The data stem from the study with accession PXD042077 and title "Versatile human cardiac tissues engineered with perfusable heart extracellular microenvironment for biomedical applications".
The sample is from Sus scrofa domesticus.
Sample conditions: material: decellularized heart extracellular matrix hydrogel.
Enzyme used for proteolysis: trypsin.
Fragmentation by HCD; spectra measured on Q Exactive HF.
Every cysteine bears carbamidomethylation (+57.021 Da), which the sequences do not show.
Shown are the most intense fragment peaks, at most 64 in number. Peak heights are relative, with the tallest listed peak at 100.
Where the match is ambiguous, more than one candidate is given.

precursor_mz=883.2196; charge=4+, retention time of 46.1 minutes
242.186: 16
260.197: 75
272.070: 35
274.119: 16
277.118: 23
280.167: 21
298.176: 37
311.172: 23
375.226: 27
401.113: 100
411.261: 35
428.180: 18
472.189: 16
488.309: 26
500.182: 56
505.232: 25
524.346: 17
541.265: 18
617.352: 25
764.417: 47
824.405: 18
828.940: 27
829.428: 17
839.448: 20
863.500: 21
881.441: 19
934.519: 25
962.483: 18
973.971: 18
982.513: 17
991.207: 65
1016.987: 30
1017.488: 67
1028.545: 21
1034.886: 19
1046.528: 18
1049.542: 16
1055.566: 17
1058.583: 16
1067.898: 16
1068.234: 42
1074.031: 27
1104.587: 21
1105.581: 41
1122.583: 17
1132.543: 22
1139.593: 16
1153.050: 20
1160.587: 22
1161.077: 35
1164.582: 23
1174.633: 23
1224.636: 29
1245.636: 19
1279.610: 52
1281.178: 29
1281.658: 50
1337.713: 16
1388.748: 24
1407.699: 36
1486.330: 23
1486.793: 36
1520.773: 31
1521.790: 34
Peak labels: 260.197 (y2+) | 375.226 (y3+) | 488.309 (y4+) | 617.352 (y5+) | 764.417 (y6+) | 863.500 (y7+) | 934.519 (y8+) | 1049.542 (y9+) | 1164.582 (y10+) | 1279.610 (y11+) | 1407.699 (y12+) | 1520.773 (y13+) | 1046.528 (y18++) | 1160.587 (y20++) | 1224.636 (y21++) | 1281.178 (y22++) | 1337.713 (y23++) | 991.207 (y26+++) | 1067.898 (y28+++) | 1139.593 (y30+++) | 1521.790 (b27++) | 242.186 (y2-H2O+) | 311.172 (b3-H2O+) | 541.265 (b5-H2O+) | 1174.633 (b21-H2O++) | 280.167 (int(PVT-H2O)) | 298.176 (int(PVT)) | 411.261 (int(PVTL)) | 505.232 (int(FEID)) | 524.346 (int(PVTLI)) | 1068.234 (y28+++ M+1)
Assignment: LSQTEPVTLIKDIENQTVLKDDDAVFEIDIK
Certainty: very high
Molecular formula: C156H257N37O55 | Theoretical neutral mass: 3528.8451 Da | Mass error: +1.2 ppm | Intensity explained: 50% | Organism: Sus scrofa | Neutral mass: 3528.849 Da | Residues whose order the peaks leave open: S2-Q3, T4-E5, P6-T8, D12-I13, E14-V18, I30-K31